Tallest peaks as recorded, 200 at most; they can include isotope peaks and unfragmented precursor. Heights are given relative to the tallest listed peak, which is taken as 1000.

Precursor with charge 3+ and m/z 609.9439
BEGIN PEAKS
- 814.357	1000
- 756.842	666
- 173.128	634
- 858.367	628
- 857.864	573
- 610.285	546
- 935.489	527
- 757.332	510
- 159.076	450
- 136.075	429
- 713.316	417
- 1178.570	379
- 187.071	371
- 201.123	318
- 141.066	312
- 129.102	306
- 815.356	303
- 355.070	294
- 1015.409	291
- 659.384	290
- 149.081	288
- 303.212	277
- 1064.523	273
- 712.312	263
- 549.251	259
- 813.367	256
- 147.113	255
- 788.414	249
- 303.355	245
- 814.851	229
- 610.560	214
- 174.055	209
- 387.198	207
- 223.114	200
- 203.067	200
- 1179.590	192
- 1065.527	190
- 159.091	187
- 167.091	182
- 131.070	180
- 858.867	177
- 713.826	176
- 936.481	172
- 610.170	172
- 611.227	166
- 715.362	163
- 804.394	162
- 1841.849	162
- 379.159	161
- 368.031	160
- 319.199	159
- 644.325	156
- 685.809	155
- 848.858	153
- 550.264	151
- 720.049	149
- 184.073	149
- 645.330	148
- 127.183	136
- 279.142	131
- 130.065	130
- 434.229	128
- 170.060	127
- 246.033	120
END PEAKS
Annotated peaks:
y13²⁺: 814.357
y12²⁺: 756.842
a2: 173.128
y14²⁺ M+1: 858.367
y14²⁺: 857.864
y7: 935.489
y12²⁺ M+1: 757.332
y11²⁺: 713.316
y9: 1178.570
b2: 201.123
y1-H2O: 129.102
y13²⁺ M+2: 815.356
y5: 659.384
y2: 303.212
y8: 1064.523
y1: 147.113
y6: 788.414
y13²⁺ M+1: 814.851
int(SD): 203.067
y9 M+1: 1179.590
y8 M+1: 1065.527
y14²⁺ M+2: 858.867
y11²⁺ M+1: 713.826
y7 M+1: 936.481
y14-H2O²⁺: 848.858
Leading candidate: LSDSSC[+57.0215]NEFENIERK, 99%
Chemical formula: C74H118N22O30S; Theoretical neutral mass: 1826.8105 Da; Matched intensity: 52%; Bond coverage: 11 of 14; Precursor neutral mass: 1826.810 Da

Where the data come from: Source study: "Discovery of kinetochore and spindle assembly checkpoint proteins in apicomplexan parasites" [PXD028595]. The sample comes from Plasmodium berghei anka. Sample conditions: strain: ANKA; extract: immunoprecipitation (on-bead digest). Instrument | Q Exactive HF.